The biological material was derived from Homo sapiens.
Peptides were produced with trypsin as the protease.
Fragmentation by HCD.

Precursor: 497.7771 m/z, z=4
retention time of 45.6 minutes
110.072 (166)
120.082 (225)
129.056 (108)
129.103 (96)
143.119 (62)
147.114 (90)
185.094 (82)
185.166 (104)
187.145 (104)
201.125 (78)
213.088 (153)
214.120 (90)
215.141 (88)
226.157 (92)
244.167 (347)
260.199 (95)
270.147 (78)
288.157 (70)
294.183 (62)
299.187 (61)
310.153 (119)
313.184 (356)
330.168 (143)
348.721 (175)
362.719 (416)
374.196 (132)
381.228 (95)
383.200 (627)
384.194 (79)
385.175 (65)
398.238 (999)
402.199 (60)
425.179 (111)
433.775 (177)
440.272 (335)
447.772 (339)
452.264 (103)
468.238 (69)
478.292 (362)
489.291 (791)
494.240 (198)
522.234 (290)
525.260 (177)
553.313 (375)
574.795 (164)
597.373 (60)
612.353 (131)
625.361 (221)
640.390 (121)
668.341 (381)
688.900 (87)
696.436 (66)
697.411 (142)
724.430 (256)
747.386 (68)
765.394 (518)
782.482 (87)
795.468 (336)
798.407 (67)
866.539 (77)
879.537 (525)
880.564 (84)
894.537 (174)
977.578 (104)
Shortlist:
* ARLHFVAVTLDPDTAHPK (0.99)
Mods: none
Molecular formula: C90H142N26O25
Theoretical neutral mass: 1987.0639 Da
Precursor error: +7.7 ppm
Bonds covered: 12 of 17
From protein: Erythroid membrane-associated protein (ERMAP, Q96PL5)
Position in protein: 233-250
Species: Homo sapiens
Neutral mass: 1987.079 Da
Order not shown by the fragments: A1-H4, T9-D11
Fragment annotation: {"y1 +K": 147.114, "y2 +P": 244.167, "y3 +H": 381.228, "y4 +A": 452.264, "y5 +T": 553.313, "y6 +D": 668.341, "y7 +P": 765.394, "y7^2": 383.200, "b4": 478.292, "b5 +F": 625.361, "b5^2": 313.184, "b6 +V": 724.430, "b6^2": 362.719, "b7 +A": 795.468, "b7^2": 398.238, "b8 +V": 894.537, "b8^2": 447.772, "b11^2 +TLD": 612.353, "y1-H2O": 129.103, "y2-H2O": 226.157, "y7-H2O": 747.386, "y7-H2O^2": 374.196, "b9-H2O": 977.578, "b9-H2O^2": 489.291, "a6": 696.436, "a8": 866.539, "int DP-CO": 185.094, "int TL-CO": 187.145, "int VT": 201.125, "int DP": 213.088, "int TL": 215.141, "int TAH": 310.153, "int TLD": 330.168, "int PDTA": 385.175, "int DTAH": 425.179, "int PDTAH": 522.234, "H immonium": 110.072, "F immonium": 120.082}